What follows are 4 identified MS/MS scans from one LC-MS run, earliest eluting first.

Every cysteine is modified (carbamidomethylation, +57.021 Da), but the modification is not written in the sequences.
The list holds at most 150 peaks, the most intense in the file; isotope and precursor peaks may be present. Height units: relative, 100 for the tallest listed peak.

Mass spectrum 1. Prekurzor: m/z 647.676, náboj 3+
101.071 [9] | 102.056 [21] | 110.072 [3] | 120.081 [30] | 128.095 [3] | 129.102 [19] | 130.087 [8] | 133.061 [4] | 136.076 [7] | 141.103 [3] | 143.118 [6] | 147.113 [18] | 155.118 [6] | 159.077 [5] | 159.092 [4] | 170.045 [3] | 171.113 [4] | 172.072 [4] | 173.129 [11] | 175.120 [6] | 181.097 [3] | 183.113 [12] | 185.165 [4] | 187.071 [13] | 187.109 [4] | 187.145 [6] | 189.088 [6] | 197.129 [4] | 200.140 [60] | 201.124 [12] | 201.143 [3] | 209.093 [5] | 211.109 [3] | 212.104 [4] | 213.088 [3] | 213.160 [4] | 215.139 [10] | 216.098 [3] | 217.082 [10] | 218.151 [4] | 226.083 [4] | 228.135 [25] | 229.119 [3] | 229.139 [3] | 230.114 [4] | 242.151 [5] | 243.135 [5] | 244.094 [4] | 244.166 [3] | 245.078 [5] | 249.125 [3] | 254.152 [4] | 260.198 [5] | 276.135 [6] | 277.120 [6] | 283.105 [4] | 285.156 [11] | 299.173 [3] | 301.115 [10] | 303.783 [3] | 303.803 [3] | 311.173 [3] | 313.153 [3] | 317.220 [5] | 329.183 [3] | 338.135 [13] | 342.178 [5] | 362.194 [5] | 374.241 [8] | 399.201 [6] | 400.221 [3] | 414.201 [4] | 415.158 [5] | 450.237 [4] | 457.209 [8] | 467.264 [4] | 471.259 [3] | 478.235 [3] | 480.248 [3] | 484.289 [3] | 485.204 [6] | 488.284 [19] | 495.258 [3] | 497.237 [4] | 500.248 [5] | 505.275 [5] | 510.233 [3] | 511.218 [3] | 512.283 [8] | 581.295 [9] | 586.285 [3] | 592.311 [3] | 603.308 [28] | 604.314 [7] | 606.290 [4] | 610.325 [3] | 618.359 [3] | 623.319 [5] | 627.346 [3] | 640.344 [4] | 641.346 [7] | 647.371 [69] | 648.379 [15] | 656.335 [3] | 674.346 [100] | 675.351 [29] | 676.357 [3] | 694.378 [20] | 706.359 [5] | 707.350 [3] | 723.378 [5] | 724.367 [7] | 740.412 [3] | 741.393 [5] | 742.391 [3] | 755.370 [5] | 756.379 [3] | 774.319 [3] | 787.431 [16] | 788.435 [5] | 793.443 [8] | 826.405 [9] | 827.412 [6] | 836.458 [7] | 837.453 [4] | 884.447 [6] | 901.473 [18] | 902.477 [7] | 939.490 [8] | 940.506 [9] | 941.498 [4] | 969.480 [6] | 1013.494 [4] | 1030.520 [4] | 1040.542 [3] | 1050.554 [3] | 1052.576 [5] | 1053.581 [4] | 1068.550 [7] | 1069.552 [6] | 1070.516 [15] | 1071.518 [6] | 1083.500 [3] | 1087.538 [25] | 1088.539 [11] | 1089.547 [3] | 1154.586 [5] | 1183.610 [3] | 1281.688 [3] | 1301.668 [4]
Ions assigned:
  101.071 imm Q
  102.056 imm E
  129.102 y1-H2O
  130.087 y1-NH3
  143.118 int(GL-CO)
  147.113 y1
  159.077 int(GE-CO)
  171.113 int(GL)
  172.072 int(NG)
  187.071 int(GE)
  187.145 int(TL-CO)
  197.129 int(TL-H2O)
  200.140 a2
  201.143 a2 M+1
  211.109 b2-NH3
  212.104 int(QT-H2O)
  215.139 int(TL)
  216.098 int(EN-CO)
  226.083 int(EN-H2O)
  228.135 b2
  229.139 b2 M+1
  230.114 int(QT)
  242.151 int(LQ)
  244.094 int(EN)
  260.198 y2
  283.105 int(GEN-H2O)
  285.156 int(LNG)
  299.173 int(GLQ)
  301.115 int(GEN)
  317.220 y3
  342.178 b3
  374.241 y4
  399.201 b4
  400.221 int(GLQT)
  414.201 int(LGEN)
  471.259 y5-NH3
  484.289 a5
  488.284 y5
  495.258 b5-NH3
  512.283 b5
  586.285 y6-NH3
  592.311 y12-NH3^2+
  603.308 y6
  604.314 y6 M+1
  623.319 b6-NH3
  640.344 b6
  656.335 y7-H2O
  674.346 y7
  675.351 y7 M+1
  676.357 y7 M+2
  706.359 y14-H2O^2+
  723.378 b7-H2O
  724.367 b7-NH3
  741.393 b7
  742.391 b7 M+1
  787.431 y8
  788.435 y8 M+1
  836.458 b8-H2O
  884.447 y9-NH3
  901.473 y9
  902.477 y9 M+1
  1013.494 y10-NH3
  1030.520 y10
  1040.542 b10
  1070.516 y11-NH3
  1071.518 y11-NH3 M+1
  1087.538 y11
  1088.539 y11 M+1
  1089.547 y11 M+2
  1154.586 b11
  1183.610 y12-NH3
  1301.668 y13
Suggested sequence: NLNGLQTLGENIADNGGIK
Assignment confidence: 99%
Close rivals: none
Calculated mass: 1939.9963 Da
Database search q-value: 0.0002
Source protein: Endothelin-converting enzyme homolog isoform X1 (LOC116305239, A0A6P8IYD3)
Stretches of unproven order: N1-L2

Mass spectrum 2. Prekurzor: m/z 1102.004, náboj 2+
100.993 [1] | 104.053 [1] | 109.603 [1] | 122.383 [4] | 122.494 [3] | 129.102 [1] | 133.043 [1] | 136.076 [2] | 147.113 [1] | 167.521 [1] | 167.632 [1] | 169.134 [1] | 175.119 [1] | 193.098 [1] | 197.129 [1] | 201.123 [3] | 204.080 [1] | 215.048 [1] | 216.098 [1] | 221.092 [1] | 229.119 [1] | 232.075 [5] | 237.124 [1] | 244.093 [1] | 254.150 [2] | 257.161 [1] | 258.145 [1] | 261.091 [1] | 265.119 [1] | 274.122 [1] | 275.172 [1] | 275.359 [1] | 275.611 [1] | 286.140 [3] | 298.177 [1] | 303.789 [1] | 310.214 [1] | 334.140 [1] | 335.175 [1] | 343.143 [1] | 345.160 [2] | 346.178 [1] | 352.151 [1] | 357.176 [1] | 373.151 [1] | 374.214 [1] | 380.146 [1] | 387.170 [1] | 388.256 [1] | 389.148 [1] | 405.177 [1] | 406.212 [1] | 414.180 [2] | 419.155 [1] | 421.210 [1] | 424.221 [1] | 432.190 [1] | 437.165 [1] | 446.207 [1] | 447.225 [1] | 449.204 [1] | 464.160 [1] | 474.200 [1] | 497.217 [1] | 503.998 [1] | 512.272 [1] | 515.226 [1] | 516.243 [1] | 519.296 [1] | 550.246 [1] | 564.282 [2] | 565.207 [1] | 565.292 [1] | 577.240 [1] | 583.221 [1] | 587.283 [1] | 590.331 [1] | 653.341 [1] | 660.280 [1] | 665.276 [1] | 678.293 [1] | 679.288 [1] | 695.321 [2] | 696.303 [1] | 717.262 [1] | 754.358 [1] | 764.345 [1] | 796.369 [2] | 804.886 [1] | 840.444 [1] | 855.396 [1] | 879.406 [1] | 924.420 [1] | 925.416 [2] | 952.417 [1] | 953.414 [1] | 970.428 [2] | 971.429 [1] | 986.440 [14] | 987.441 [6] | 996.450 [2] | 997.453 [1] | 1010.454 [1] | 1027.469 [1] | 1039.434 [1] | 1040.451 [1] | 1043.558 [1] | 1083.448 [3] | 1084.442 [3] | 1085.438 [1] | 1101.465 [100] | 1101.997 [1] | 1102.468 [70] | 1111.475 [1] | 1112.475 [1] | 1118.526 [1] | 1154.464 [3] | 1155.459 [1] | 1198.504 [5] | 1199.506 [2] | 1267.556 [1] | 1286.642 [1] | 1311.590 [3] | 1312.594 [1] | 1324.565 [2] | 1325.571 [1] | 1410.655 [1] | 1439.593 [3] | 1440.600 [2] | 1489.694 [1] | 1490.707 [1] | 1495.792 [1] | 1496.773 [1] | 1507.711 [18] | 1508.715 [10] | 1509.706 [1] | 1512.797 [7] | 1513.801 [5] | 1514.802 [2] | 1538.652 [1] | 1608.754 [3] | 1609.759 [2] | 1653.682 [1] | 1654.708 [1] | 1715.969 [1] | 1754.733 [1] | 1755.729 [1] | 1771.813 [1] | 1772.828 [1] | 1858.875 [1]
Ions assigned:
  104.053 imm M
  129.102 y1-H2O
  133.043 imm C(cam)
  136.076 imm Y
  147.113 y1
  204.080 a2
  232.075 b2
  298.177 int(TPV)
  310.214 int(PVI)
  334.140 int(SYT-H2O)
  335.175 y3
  345.160 b3
  352.151 int(SYT)
  406.212 y4
  414.180 b4-H2O
  432.190 b4
  449.204 int(SYTP)
  512.272 int(PVISD)
  564.282 y6
  577.240 b5-H2O
  678.293 b6-H2O
  695.321 y7
  696.303 b6
  754.358 y15^2+
  796.369 y8
  804.886 y16^2+
  925.416 y9
  996.450 y10
  997.453 y10 M+1
  1111.475 y11
  1112.475 y11 M+1
  1198.504 y12
  1199.506 y12 M+1
  1311.590 y13
  1312.594 y13 M+1
  1410.655 y14
  1489.694 y15-H2O
  1490.707 y15-H2O M+1
  1507.711 y15
  1508.715 y15 M+1
  1509.706 y15 M+2
  1608.754 y16
  1609.759 y16 M+1
  1771.813 y17
  1772.828 y17 M+1
  1858.875 y18
Suggested sequence: ACLSYTPVISDAETMGTAGMK
Assignment confidence: 90%
Close rivals: none
Calculated mass: 2202.0007 Da
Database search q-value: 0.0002
Source protein: dihydroxy-acid dehydratase (LOC116304635, A0A6P8IVZ7)
Stretches of unproven order: A1-C2, G16-T17, G19-M20

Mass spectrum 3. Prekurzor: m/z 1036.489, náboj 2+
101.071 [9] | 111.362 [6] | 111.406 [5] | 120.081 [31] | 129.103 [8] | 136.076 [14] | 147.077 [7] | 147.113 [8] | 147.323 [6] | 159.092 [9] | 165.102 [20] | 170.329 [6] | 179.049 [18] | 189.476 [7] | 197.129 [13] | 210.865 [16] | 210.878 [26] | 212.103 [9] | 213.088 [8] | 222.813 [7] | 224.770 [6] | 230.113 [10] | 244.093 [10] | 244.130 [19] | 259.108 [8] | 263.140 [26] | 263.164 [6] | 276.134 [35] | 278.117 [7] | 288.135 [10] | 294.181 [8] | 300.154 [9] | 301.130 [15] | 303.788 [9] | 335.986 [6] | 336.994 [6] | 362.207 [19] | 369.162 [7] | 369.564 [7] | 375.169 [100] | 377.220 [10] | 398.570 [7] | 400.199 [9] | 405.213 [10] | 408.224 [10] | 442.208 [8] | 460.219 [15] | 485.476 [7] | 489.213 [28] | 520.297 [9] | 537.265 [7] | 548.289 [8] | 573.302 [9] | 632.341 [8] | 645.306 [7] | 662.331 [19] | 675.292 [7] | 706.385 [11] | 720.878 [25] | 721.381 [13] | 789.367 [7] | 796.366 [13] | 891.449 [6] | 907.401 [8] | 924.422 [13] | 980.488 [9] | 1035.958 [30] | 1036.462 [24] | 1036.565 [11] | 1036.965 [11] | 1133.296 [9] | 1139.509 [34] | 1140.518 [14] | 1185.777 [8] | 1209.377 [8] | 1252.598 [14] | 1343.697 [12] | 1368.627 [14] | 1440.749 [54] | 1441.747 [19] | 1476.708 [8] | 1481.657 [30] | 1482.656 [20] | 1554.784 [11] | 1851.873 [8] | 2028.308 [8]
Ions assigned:
  101.071 imm Q
  120.081 imm F
  129.103 y1-H2O
  147.113 y1
  259.108 b2-NH3
  276.134 b2
  294.181 y2
  408.224 y3
  460.219 b4-H2O
  537.265 y4
  573.302 b5-H2O
  789.367 y13-NH3^2+
  796.366 y6
  907.401 y7-NH3
  924.422 y7
  1139.509 y9
  1140.518 y9 M+1
  1252.598 y10
  1481.657 y12
  1482.656 y12 M+1
Suggested sequence: FQTTINDISQQMQENFK
Assignment confidence: 99%
Close rivals: none
Calculated mass: 2070.9681 Da
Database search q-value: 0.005
Source protein: Alpha-taxilin-like (LOC116286953, A0A6P8GYW7)
Stretches of unproven order: F1-Q2, T3-I5, N6-D7, S9-Q10, M12-Q13

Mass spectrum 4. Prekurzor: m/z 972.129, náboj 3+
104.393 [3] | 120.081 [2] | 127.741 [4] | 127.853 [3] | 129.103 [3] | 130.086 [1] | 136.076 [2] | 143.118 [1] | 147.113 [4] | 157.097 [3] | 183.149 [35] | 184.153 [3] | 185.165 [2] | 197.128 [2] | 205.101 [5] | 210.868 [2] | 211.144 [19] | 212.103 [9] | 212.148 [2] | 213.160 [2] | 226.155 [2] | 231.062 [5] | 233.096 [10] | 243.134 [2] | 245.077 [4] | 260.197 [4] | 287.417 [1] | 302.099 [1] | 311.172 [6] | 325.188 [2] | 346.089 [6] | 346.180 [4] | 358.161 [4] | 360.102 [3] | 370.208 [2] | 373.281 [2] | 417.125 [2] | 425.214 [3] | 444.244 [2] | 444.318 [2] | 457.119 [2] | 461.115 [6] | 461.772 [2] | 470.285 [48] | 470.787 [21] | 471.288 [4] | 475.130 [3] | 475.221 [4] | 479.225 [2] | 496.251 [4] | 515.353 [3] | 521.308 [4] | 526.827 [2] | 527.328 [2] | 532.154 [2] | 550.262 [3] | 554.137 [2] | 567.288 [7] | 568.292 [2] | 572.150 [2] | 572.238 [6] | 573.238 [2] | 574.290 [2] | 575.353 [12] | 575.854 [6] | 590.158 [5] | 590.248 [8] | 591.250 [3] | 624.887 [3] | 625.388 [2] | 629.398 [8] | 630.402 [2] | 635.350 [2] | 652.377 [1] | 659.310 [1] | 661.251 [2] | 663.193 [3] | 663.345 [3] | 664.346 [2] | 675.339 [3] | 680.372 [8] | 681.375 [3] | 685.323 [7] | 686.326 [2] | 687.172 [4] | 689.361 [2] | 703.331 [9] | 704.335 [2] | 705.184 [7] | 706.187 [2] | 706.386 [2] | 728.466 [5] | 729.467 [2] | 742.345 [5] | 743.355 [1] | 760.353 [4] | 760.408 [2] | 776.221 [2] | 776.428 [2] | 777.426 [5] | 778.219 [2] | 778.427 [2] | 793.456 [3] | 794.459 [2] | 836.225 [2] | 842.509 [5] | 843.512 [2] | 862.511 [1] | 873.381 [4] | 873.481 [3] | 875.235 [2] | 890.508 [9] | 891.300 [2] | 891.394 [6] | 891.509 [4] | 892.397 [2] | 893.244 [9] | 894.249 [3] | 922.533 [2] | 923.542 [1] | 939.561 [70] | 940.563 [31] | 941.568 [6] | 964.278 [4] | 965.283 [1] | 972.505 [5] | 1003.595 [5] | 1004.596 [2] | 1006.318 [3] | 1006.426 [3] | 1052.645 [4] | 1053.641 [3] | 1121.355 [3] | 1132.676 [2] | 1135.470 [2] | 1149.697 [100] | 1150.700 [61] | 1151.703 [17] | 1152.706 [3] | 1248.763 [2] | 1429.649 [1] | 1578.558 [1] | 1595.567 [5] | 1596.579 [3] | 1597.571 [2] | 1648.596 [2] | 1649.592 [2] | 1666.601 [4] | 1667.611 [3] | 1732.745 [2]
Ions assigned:
  129.103 y1-H2O
  130.086 y1-NH3
  147.113 y1
  183.149 int(PL-CO)
  184.153 int(PL-CO) M+1
  197.128 int(VP)
  205.101 a2
  211.144 int(PL)
  212.103 int(PN)
  212.148 int(PL) M+1
  231.062 int(DD)
  233.096 b2
  243.134 int(LE)
  245.077 int(ED)
  260.197 y2
  302.099 int(DDA)
  311.172 int(PNV)
  325.188 int(LPN)
  346.089 int(DDD)
  346.180 b3
  358.161 int(LED)
  360.102 int(DED)
  370.208 int(NAAI)
  373.281 y3
  417.125 int(DDDA)
  425.214 int(PNVN)
  444.318 y4
  461.115 int(DDDD)
  461.772 y9-NH3^2+
  470.285 y9^2+
  470.787 y9^2+ M+1
  471.288 y9^2+ M+2
  475.130 int(DEDD)
  475.221 b4
  496.251 int(PNVNA)
  515.353 y5
  521.308 int(PLPNV)
  526.827 y10^2+
  527.328 y10^2+ M+1
  567.288 int(PNVNAA)
  568.292 int(PNVNAA) M+1
  572.238 b5-H2O
  573.238 b5-H2O M+1
  575.353 y11^2+
  575.854 y11^2+ M+1
  590.248 b5
  591.250 b5 M+1
  624.887 y12^2+
  625.388 y12^2+ M+1
  629.398 y6
  630.402 y6 M+1
  635.350 int(PLPNVN)
  675.339 a6
  685.323 b6-H2O
  686.326 b6-H2O M+1
  703.331 b6
  704.335 b6 M+1
  728.466 y7
  729.467 y7 M+1
  742.345 b7-H2O
  743.355 b7-H2O M+1
  760.353 b7
  842.509 y8
  843.512 y8 M+1
  873.381 b8-H2O
  891.394 b8
  892.397 b8 M+1
  922.533 y9-NH3
  923.542 y9-NH3 M+1
  939.561 y9
  940.563 y9 M+1
  941.568 y9 M+2
  1006.426 b9
  1052.645 y10
  1053.641 y10 M+1
  1132.676 y11-NH3
  1135.470 b10
  1149.697 y11
  1150.700 y11 M+1
  1151.703 y11 M+2
  1152.706 y11 M+3
  1248.763 y12
  1595.567 b14
  1596.579 b14 M+1
  1597.571 b14 M+2
  1648.596 b15-H2O
  1649.592 b15-H2O M+1
  1666.601 b15
  1667.611 b15 M+1
Suggested sequence: TMLEDLGMDEDDDDAVPLPNVNAAILK
Assignment confidence: 99%
Close rivals: none
Calculated mass: 2913.3624 Da
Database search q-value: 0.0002
Source protein: S-phase kinase-associated protein 1 (LOC116297636, A0A6P8I1V0)
Stretches of unproven order: T1-M2

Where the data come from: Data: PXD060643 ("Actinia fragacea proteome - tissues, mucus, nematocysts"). Taxonomy: Actinia fragacea. The proteins had been digested by trypsin. Fragment spectra were generated by HCD and measured on Q Exactive HF.